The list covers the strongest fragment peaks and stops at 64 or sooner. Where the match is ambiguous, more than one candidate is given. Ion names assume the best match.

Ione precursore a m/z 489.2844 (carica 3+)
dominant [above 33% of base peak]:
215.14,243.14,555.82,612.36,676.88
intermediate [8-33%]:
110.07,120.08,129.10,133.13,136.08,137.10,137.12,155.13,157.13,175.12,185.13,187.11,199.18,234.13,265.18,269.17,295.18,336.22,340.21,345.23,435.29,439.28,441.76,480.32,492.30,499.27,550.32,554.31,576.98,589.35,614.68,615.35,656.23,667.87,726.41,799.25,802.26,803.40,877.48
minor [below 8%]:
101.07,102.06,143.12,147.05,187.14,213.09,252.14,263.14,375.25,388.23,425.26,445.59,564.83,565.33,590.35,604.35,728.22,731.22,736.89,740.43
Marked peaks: y1 175.12 | y3 345.23 | y4 492.30 | y5 589.35 | y5 2+ 295.18 | y6 726.41 | y7 2+ 441.76 | y8 2+ 499.27 | y9 2+ 555.82 | y10 2+ 612.36 | y11 2+ 676.88 | b2 243.14 | b6 740.43 | b7 877.48 | y11-H2O 2+ 667.87 | a2 215.14 | imm. E 102.06 | imm. H 110.07 | imm. F 120.08
Peptide call: IEILDRHPFLGR (prob. 0.99)
Formula: C67H108N20O17
Error: +7.7 ppm
Explained intensity: 47%
Organism: Homo sapiens
Residues the ladder does not order: L10-G11

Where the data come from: The sample comes from Homo sapiens. Sample details: extract: whole proteome; method: triplex SILAC (light/medium/heavy), basic reversed-phase fractionation, Q Exactive; silac mix: light DMSO, medium lenalidomide 1 uM, heavy lenalidomide 10 uM; fraction: 19. Fragmentation technique: HCD.